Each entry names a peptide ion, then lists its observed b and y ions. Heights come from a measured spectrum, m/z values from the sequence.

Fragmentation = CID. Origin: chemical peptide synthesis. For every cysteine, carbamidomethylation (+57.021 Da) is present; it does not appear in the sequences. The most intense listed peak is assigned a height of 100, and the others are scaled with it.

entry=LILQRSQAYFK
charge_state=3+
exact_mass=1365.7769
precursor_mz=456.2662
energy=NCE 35
* 147.113,1 "y1"
* 227.175,7 "b2"
* 229.126,1 "y3²⁺"
* 264.644,1 "y4²⁺"
* 294.181,1 "y2"
* 312.713,1 "b5²⁺"
* 340.259,1 "b3"
* 356.229,1 "b6²⁺"
* 372.190,1 "y6²⁺"
* 420.259,1 "b7²⁺"
* 450.240,2 "y7²⁺"
* 468.318,1 "b4"
* 514.270,4 "y8²⁺"
* 528.282,1 "y4"
* 537.309,1 "b9²⁺"
* 570.812,100 "y9²⁺"
* 610.843,1 "b10²⁺"
* 624.419,1 "b5"
* 627.354,5 "y10²⁺"
* 656.340,1 "y5"
* 711.451,1 "b6"
* 743.372,1 "y6"
* 839.510,1 "b7"
* 899.473,1 "y7"
* 910.547,1 "b8"
* 1027.532,1 "y8"
* 1073.610,1 "b9"

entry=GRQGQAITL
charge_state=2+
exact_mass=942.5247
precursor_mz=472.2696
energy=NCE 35
* 200.109,1 "b4²⁺"
* 214.130,2 "b2"
* 233.150,65 "y2"
* 299.656,1 "b6²⁺"
* 342.188,5 "b3"
* 346.234,5 "y3"
* 356.198,10 "b7²⁺"
* 399.210,7 "b4"
* 406.722,100 "b8²⁺"
* 417.271,5 "y4"
* 527.268,9 "b5"
* 545.329,1 "y5"
* 598.306,8 "b6"
* 602.351,1 "y6"
* 711.390,98 "b7"
* 730.409,3 "y7"
* 812.437,7 "b8"

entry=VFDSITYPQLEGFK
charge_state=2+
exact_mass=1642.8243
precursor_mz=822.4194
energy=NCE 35
* 247.144,1 "b2"
* 294.181,1 "y2"
* 351.203,6 "y3"
* 362.171,5 "b3"
* 409.724,1 "y7²⁺"
* 449.203,4 "b4"
* 480.245,7 "y4"
* 491.256,1 "y8²⁺"
* 562.287,15 "b5"
* 593.329,10 "y5"
* 598.322,1 "y10²⁺"
* 641.838,1 "y11²⁺"
* 663.335,9 "b6"
* 699.351,2 "y12²⁺"
* 721.388,2 "y6"
* 772.885,3 "y13²⁺"
* 818.441,1 "y7"
* 826.398,1 "b7"
* 923.451,1 "b8"
* 981.504,47 "y8"
* 1051.510,1 "b9"
* 1082.552,100 "y9"
* 1164.594,2 "b10"
* 1195.636,6 "y10"
* 1282.668,6 "y11"
* 1293.636,4 "b11"
* 1350.658,1 "b12"
* 1397.695,7 "y12"
* 1497.726,2 "b13"
* 1544.763,1 "y13"

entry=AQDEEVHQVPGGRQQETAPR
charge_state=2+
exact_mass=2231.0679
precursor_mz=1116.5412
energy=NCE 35
* 315.130,1 "b3"
* 343.209,3 "y3"
* 444.173,36 "b4"
* 444.257,36 "y4"
* 567.265,1 "b10²⁺"
* 573.215,5 "b5"
* 573.299,5 "y5"
* 624.286,4 "b12²⁺"
* 648.344,2 "y12²⁺"
* 672.284,3 "b6"
* 701.358,6 "y6"
* 702.337,2 "b13²⁺"
* 712.374,4 "y13²⁺"
* 766.366,1 "b14²⁺"
* 809.342,27 "b7"
* 829.416,15 "y7"
* 830.395,100 "b15²⁺"
* 830.437,100 "y15²⁺"
* 937.401,60 "b8"
* 980.959,5 "b18²⁺"
* 985.517,3 "y8"
* 1029.485,2 "b19²⁺"
* 1036.469,77 "b9"
* 1042.539,7 "y9"
* 1081.023,2 "y19²⁺"
* 1099.560,39 "y10"
* 1133.522,1 "b10"
* 1190.544,2 "b11"
* 1196.613,44 "y11"
* 1247.565,2 "b12"
* 1295.682,13 "y12"
* 1403.666,12 "b13"
* 1423.740,4 "y13"
* 1531.725,6 "b14"
* 1560.799,2 "y14"
* 1659.783,4 "b15"
* 1659.867,4 "y15"
* 1788.826,24 "b16"
* 1788.910,24 "y16"
* 1917.953,1 "y17"
* 1960.911,4 "b18"

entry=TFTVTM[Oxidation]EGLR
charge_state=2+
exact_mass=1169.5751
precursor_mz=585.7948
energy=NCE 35
* 175.119,2 "y1"
* 249.123,25 "b2"
* 288.203,4 "y2"
* 311.155,1 "y5²⁺"
* 345.224,8 "y3"
* 350.171,9 "b3"
* 361.679,2 "y6²⁺"
* 411.213,2 "y7²⁺"
* 449.239,6 "b4"
* 461.737,28 "y8²⁺"
* 474.267,11 "y4"
* 535.271,5 "y9²⁺"
* 550.287,5 "b5"
* 621.302,12 "y5"
* 697.323,3 "b6"
* 722.350,54 "y6"
* 821.419,24 "y7"
* 826.365,3 "b7"
* 883.387,3 "b8"
* 922.466,100 "y8"
* 996.471,6 "b9"
* 1069.535,1 "y9"

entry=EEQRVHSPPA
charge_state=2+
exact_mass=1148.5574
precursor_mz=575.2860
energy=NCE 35
* 187.108,20 "y2"
* 259.092,3 "b2"
* 284.160,100 "y3"
* 371.193,30 "y4"
* 382.214,2 "y7²⁺"
* 433.709,3 "b7²⁺"
* 446.243,15 "y8²⁺"
* 482.236,20 "b8²⁺"
* 508.251,5 "y5"
* 510.765,10 "y9²⁺"
* 530.762,21 "b9²⁺"
* 543.252,15 "b4"
* 607.320,1 "y6"
* 642.321,15 "b5"
* 763.421,2 "y7"
* 779.379,48 "b6"
* 866.411,84 "b7"
* 1060.517,2 "b9"

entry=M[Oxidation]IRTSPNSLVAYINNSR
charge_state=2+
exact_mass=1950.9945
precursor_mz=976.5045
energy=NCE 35
* 376.194,5 "y3"
* 417.228,4 "b3"
* 468.749,1 "y8²⁺"
* 490.237,22 "y4"
* 518.276,4 "b4"
* 525.291,2 "y9²⁺"
* 558.298,5 "b10²⁺"
* 593.816,7 "b11²⁺"
* 603.321,27 "y5"
* 605.308,6 "b5"
* 674.354,9 "y12²⁺"
* 675.348,9 "b12²⁺"
* 702.360,4 "b6"
* 717.870,9 "y13²⁺"
* 766.384,28 "y6"
* 768.394,7 "y14²⁺"
* 816.403,17 "b7"
* 837.421,78 "y7"
* 846.445,24 "y15²⁺"
* 889.449,12 "b16²⁺"
* 902.987,42 "y16²⁺"
* 903.435,42 "b8"
* 936.490,100 "y8"
* 1016.519,13 "b9"
* 1049.574,26 "y9"
* 1115.588,47 "b10"
* 1136.606,22 "y10"
* 1186.625,34 "b11"
* 1250.649,8 "y11"
* 1347.702,89 "y12"
* 1349.688,25 "b12"
* 1434.734,62 "y13"
* 1462.772,23 "b13"
* 1535.781,50 "y14"
* 1576.815,7 "b14"
* 1690.858,10 "b15"
* 1691.882,4 "y15"
* 1777.890,13 "b16"
* 1804.966,4 "y16"

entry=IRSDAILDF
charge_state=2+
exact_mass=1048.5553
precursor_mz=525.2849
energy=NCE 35
* 166.086,19 "y1"
* 270.192,2 "b2"
* 272.148,1 "b5²⁺"
* 281.113,61 "y2"
* 328.690,1 "b6²⁺"
* 357.224,1 "b3"
* 385.232,6 "b7²⁺"
* 394.197,27 "y3"
* 442.745,71 "b8²⁺"
* 468.743,1 "y8²⁺"
* 472.251,2 "b4"
* 507.281,8 "y4"
* 543.289,7 "b5"
* 578.318,1 "y5"
* 656.373,70 "b6"
* 693.345,1 "y6"
* 769.457,100 "b7"
* 780.377,2 "y7"
* 884.484,59 "b8"
* 936.479,1 "y8"

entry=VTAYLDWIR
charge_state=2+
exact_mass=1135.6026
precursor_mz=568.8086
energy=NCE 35
* 175.119,5 "y1"
* 201.123,17 "b2"
* 272.160,4 "b3"
* 288.203,9 "y2"
* 295.158,1 "y4²⁺"
* 351.700,1 "y5²⁺"
* 433.232,2 "y6²⁺"
* 435.224,13 "b4"
* 468.751,1 "y7²⁺"
* 474.282,17 "y3"
* 519.274,14 "y8²⁺"
* 548.308,18 "b5"
* 589.309,55 "y4"
* 663.335,9 "b6"
* 702.393,64 "y5"
* 849.414,7 "b7"
* 865.457,49 "y6"
* 936.494,100 "y7"
* 962.498,9 "b8"
* 1037.542,9 "y8"

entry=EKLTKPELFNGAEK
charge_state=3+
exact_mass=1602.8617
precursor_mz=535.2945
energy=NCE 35
* 147.113,1 "y1"
* 174.100,1 "y3²⁺"
* 186.118,1 "b3²⁺"
* 202.611,1 "y4²⁺"
* 258.145,3 "b2"
* 276.155,1 "y2"
* 300.689,1 "b5²⁺"
* 333.166,2 "y6²⁺"
* 347.193,1 "y3"
* 349.216,1 "b6²⁺"
* 371.229,2 "b3"
* 389.708,1 "y7²⁺"
* 404.214,5 "y4"
* 454.230,8 "y8²⁺"
* 470.279,1 "b8²⁺"
* 472.277,1 "b4"
* 502.756,13 "y9²⁺"
* 518.257,15 "y5"
* 543.813,1 "b9²⁺"
* 566.803,11 "y10²⁺"
* 600.372,1 "b5"
* 617.327,26 "y11²⁺"
* 629.346,1 "b11²⁺"
* 665.325,19 "y6"
* 673.869,100 "y12²⁺"
* 697.424,1 "b6"
* 729.385,5 "b13²⁺"
* 737.917,1 "y13²⁺"
* 778.409,5 "y7"
* 826.467,1 "b7"
* 907.452,1 "y8"
* 939.551,1 "b8"
* 1004.505,8 "y9"
* 1086.619,1 "b9"
* 1132.600,1 "y10"
* 1200.662,1 "b10"
* 1233.647,1 "y11"
* 1328.721,1 "b12"

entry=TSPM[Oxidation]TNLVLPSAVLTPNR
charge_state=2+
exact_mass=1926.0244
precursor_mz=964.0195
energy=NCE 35
* 286.140,1 "b3"
* 289.162,1 "y2"
* 386.215,10 "y3"
* 433.175,1 "b4"
* 487.262,11 "y4"
* 534.223,1 "b5"
* 534.314,1 "y10²⁺"
* 600.346,9 "y5"
* 640.390,1 "y12²⁺"
* 648.266,1 "b6"
* 697.412,1 "y13²⁺"
* 699.415,6 "y6"
* 761.350,5 "b7"
* 770.452,2 "y7"
* 821.453,1 "y15²⁺"
* 857.484,3 "y8"
* 860.418,17 "b8"
* 869.980,91 "y16²⁺"
* 913.496,1 "y17²⁺"
* 954.537,100 "y9"
* 973.502,5 "b9"
* 1067.621,62 "y10"
* 1070.555,1 "b10"
* 1157.587,1 "b11"
* 1166.689,33 "y11"
* 1228.624,2 "b12"
* 1279.773,8 "y12"
* 1327.693,5 "b13"
* 1393.816,4 "y13"
* 1440.777,7 "b14"
* 1494.864,3 "y14"
* 1541.824,8 "b15"
* 1638.877,1 "b16"
* 1641.899,1 "y15"
* 1738.952,1 "y16"
* 1752.920,1 "b17"